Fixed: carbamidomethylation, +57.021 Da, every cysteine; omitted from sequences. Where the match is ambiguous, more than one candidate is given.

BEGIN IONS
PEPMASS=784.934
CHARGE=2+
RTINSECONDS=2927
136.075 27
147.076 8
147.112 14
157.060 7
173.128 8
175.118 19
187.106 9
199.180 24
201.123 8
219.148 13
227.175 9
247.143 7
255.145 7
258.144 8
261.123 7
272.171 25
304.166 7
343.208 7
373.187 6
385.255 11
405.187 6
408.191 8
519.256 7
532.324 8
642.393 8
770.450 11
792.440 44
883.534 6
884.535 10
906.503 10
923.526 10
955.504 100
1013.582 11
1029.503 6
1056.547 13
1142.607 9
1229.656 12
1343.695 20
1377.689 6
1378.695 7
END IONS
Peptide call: LINSEEIQSVIRPA (90%)
Mods: none
Calculated mass: 1567.8570 Da
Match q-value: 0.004
Order taken from the database: N3-E6, S9-I11, P13-A14
Explained peaks: 187.106: y_2, 199.180: a_2, 227.175: b_2, 343.208: y_3, 642.393: y_6, 770.450: y_7, 883.534: y_8

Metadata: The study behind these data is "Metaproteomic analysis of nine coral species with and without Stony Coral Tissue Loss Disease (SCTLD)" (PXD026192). Metaproteomic survey of the coral holobiont in nine reef-building coral species sampled as apparently healthy colonies or colonies with Stony Coral Tissue Loss Disease (SCTLD), to find molecular traits of disease progression shared across species. The runs here cover six species. Sample details: organism: Meandrina meandrites; material: coral nubbin (tissue with skeleton). The proteins underwent trypsin digestion. Instrument of acquisition: Orbitrap Fusion Lumos.